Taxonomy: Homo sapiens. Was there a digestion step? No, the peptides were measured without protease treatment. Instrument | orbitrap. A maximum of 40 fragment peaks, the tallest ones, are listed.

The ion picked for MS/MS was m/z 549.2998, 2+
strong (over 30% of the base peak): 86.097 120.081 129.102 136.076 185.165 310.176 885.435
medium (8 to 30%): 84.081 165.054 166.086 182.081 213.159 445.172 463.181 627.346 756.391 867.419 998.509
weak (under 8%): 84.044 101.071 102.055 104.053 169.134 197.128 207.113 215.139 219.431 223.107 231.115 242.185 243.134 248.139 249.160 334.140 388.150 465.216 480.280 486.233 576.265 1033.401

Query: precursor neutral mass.
Take the m/z, subtract 1.00728, multiply what remains by 2, and you get 1096.585 Da.

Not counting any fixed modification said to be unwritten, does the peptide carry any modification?
No reportable modification.

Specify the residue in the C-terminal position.
Y = tyrosine.

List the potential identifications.
VLEEFGIKY - almost certain

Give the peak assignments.
84.04 immonium E-H2O
84.08 immonium K-NH3
86.10 immonium L/I
102.06 immonium E
120.08 immonium F
136.08 immonium Y
182.08 y1
185.17 a2
213.16 b2
215.14 internal-LE-CO
242.19 internal-IK
243.13 internal-LE
310.18 y2
334.14 internal-EFG
463.18 internal-EEFG
480.28 y4
627.35 y5
756.39 y6
867.42 y7-H2O
885.44 y7
998.51 y8